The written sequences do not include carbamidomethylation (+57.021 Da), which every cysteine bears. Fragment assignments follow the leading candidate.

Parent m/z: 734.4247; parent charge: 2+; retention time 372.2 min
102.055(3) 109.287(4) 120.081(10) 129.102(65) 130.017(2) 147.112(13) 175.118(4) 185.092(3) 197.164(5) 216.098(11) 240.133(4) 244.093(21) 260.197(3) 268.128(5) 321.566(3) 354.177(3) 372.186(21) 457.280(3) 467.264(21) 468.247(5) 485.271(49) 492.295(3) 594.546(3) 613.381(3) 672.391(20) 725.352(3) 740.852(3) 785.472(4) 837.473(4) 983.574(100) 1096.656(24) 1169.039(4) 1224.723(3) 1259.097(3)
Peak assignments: 147.112 [y1], 260.197 [y2], 672.391 [y6], 785.472 [y7], 983.574 [y9], 492.295 [y9++], 1096.656 [y10], 244.093 [b2], 372.186 [b3], 485.271 [b4], 129.102 [y1-H2O], 354.177 [b3-H2O], 467.264 [b4-H2O], 468.247 [b4-NH3], 216.098 [a2], 102.055 [imm. E]
Top hit: NEKLPTLPESVLK
Assignment confidence: confident, 99%
Alternative assignments: none
Calculated monoisotopic mass: 1466.8344 Da; Precursor mass error: +0.3 ppm; Matched intensity: 84%; Protein: Large ribosomal subunit protein uL30 (TRIADDRAFT_36785, B3SD15); Position in protein: 5-17; Observed mass: 1466.835 Da; Residues whose order the peaks leave open: N1-E2, P5-T6, P8-V11

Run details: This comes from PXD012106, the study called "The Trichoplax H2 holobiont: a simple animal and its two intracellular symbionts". The analysed material came from Trichoplax sp. H2. Sample conditions: material: whole animals. The proteins were cleaved with trypsin. Fragmentation by HCD; spectra measured on Q Exactive.